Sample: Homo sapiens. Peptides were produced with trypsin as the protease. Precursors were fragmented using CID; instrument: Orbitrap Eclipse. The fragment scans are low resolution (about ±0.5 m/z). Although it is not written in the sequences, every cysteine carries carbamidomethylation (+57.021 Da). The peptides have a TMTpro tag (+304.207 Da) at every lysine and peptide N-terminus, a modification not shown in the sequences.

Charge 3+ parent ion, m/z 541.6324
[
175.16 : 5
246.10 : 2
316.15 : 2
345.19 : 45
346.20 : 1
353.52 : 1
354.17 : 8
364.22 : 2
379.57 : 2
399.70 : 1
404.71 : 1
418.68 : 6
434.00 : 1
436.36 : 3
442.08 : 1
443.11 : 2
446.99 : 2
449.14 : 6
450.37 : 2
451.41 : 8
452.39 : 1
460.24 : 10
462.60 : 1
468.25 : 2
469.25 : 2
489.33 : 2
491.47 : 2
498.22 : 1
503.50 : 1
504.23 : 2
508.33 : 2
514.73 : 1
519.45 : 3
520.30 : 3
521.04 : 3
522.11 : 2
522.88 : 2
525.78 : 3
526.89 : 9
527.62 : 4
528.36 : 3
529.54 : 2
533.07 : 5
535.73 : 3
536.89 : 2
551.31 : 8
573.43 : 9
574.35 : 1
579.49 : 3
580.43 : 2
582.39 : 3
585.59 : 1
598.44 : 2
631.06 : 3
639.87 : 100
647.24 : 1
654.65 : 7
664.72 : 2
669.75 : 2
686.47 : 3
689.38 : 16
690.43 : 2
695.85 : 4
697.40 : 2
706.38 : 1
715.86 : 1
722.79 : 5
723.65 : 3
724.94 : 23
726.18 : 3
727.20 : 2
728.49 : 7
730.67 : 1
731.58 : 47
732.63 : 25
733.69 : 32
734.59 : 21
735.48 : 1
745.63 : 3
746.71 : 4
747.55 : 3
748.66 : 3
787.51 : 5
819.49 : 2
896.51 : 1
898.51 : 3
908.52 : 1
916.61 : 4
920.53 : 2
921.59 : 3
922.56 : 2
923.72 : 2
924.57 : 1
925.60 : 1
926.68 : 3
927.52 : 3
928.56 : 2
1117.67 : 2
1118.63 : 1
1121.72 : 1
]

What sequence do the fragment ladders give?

Precursor record: m/z 541.6324 | charge 3+ | neutral mass 1621.875 Da.

y ions in order from the C-terminus, measured from water plus a proton (19.018):
y1 175.16: +156.14 = R
y3 345.19: +170.03 = a gap that could be A + V, or G + L/I
y4 460.24: +115.05 = D
y6 686.47: +226.23 = a gap that could be E + P, or L/I + L/I
y7 787.51: +101.04 = T
y8 916.61: +129.10 = E
Mass difference, last y ion to MH+: 706.27 = a gap, not read here

The b-ion series, read from the N-terminus, with a start of 1.007 (one proton):
b1 436.36: +435.35 = M with the terminal +304.21
b2 551.31: +114.95 = D

b 551.31 plus y 916.61 differs from the neutral mass plus two protons by 155.97 = R

Result: MDRET[226.23]D[170.03]R, incomplete where a mass is shown.

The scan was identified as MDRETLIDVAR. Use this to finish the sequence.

LI weighs 226.168, for the gap of 226.23.
VA weighs 170.106, for the gap of 170.03.
Whole peptide: calculated 1621.878 Da, measured 1621.875.

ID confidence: very strong
What each peak is: 175.16 is y(1), 345.19 is y(3), 354.17 is b(3)^2, 436.36 is b(1), 460.24 is y(4), 469.25 is b(5)^2, 525.78 is b(6)^2, 551.31 is b(2), 573.43 is y(5) or b(7)-18^2, 582.39 is b(7)^2, 639.87 is b(8)^2, 686.47 is y(6), 689.38 is b(9)^2 or b(3)-18, 724.94 is b(10)^2, 787.51 is y(7), 819.49 is b(4)-17, 898.51 is y(8)-18, 916.61 is y(8), 920.53 is b(5)-17